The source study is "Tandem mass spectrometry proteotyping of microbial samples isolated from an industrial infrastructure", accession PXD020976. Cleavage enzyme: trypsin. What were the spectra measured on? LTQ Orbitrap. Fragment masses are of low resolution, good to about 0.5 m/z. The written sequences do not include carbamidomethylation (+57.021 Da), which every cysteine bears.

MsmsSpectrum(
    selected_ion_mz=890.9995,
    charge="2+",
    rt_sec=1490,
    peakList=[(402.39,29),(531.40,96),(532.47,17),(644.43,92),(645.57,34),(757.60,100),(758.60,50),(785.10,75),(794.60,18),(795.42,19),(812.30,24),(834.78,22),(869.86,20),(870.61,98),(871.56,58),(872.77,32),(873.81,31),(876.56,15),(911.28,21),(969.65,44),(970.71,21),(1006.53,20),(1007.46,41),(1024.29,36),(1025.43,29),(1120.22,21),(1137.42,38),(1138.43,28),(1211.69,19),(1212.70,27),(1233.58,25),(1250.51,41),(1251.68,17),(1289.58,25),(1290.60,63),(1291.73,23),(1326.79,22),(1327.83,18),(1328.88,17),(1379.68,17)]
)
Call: IVNGADNGAVILLENLR
Assignment confidence: firm
Mods: none; Mass error: +0.1 ppm; Backbone bonds with an ion: 10 of 16; Measured neutral mass: 1779.984 Da
What each peak is:
- 402.39: y3 +NLR
- 531.40: y4 +E
- 644.43: y5 +L
- 757.60: y6 +L
- 870.61: y7 +I
- 969.65: y8 +V
- 1211.69: y11 +NGA
- 1326.79: y12 +D
- 785.10: y15^2 +NGA
- 834.78: y16^2 +V
- 812.30: b9
- 911.28: b10 +V
- 1250.51: b13 +ILL
- 1379.68: b14 +E
- 794.60: b9-H2O
- 795.42: b9-NH3
- 1006.53: b11-H2O
- 532.47: y4 iso1
- 645.57: y5 iso1
- 758.60: y6 iso1
- 871.56: y7 iso1
- 970.71: y8 iso1
- 1251.68: b13 iso1
- 1327.83: y12 iso1